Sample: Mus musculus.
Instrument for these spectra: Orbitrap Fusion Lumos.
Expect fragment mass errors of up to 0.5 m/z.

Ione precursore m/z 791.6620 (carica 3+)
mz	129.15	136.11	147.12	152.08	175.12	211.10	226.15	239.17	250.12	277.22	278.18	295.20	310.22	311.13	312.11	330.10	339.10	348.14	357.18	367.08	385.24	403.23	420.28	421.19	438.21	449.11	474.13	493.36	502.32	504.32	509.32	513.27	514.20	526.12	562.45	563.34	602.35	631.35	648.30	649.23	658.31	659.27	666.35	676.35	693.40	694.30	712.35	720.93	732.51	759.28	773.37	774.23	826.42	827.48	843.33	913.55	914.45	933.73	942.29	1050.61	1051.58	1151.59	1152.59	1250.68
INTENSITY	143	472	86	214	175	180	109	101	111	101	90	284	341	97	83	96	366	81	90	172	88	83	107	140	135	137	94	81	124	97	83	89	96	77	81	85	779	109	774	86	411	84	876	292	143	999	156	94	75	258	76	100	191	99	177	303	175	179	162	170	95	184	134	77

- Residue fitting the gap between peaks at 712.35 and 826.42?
  For a gap of 114.07, the match is asparagine (N), with residue mass 114.04.

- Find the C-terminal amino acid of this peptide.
  The residue is arginine (R).

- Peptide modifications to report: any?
  Yes. What should be reported: phosphorylation on S1 and phosphorylation on S5.

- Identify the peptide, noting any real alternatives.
  1. S[+79.9663]PKES[+79.9663]PAHEVTHSNSGVYMR | confident

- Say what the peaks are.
  136.11 imm. Y | 175.12 y1 | 295.20 b3-H3PO4 | 504.32 b4-H2O | 513.27 b9-H3PO4^2 | 526.12 y9^2 | 562.45 b9^2 or y15^3 | 712.35 y6 | 774.23 b13^2 | 826.42 y7 | 827.48 y7+i | 913.55 y8 | 914.45 y8+i | 1050.61 y9 | 1051.58 y9+i | 1151.59 y10 | 1152.59 y10+i | 1250.68 y11

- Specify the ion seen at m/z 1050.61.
  At m/z 1050.61: y9, corresponding to the last 9 residues (HSNSGVYMR), charge 1+.

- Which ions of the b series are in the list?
  b13.